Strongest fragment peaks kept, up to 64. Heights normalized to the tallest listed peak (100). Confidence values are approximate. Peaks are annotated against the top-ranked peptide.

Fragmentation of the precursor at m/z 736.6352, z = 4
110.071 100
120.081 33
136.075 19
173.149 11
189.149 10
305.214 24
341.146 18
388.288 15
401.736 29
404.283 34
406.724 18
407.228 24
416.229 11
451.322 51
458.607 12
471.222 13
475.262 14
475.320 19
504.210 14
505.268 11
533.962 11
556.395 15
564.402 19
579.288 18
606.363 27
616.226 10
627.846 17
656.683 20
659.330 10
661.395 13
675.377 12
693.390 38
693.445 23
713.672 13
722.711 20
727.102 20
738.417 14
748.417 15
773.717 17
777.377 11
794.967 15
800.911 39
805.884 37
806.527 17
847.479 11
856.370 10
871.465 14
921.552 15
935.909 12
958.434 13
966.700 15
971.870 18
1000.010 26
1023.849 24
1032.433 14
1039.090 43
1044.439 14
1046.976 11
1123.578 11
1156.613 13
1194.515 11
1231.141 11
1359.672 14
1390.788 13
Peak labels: 110.071 (imm. H), 120.081 (imm. F), 136.075 (imm. Y), 305.214 (whole tag), 341.146 (int EPN), 404.283 (b1), 406.724 (b5-H2O++), 451.322 (y1), 475.320 (b2), 504.210 (int PNEY), 505.268 (int YDLL), 606.363 (b3), 659.330 (b9++), 675.377 (b4-H2O), 693.390 (b4), 693.445 (y3), 806.527 (y4), 921.552 (y5)
Interpretation: (tmtpro)-VAMSHFEPNEYIHYDLLEK(tmtpro)
P(correct): 0.98
Chemical formula: C123[13C]14H205N27[15N]4O38S
Theoretical neutral mass: 2942.5134 Da
Error: -0.6 ppm
Share of listed intensity explained: 39%
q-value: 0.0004
Source protein: Aconitate hydratase, mitochondrial (ACO2, Q99798)
Species: Homo sapiens
Measured neutral mass: 2942.512 Da
Stretches of unproven order: H5-N9, E10-Y14, L17-E18

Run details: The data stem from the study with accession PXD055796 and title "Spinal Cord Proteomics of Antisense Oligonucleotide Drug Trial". The sample was taken from Homo sapiens. Sample conditions: run type: fraction series; material: spinal cord tissue; extract: high-pH reversed-phase peptide fraction; fraction: 86. Digestion: trypsin. Fragmentation: HCD; instrument: Orbitrap Astral.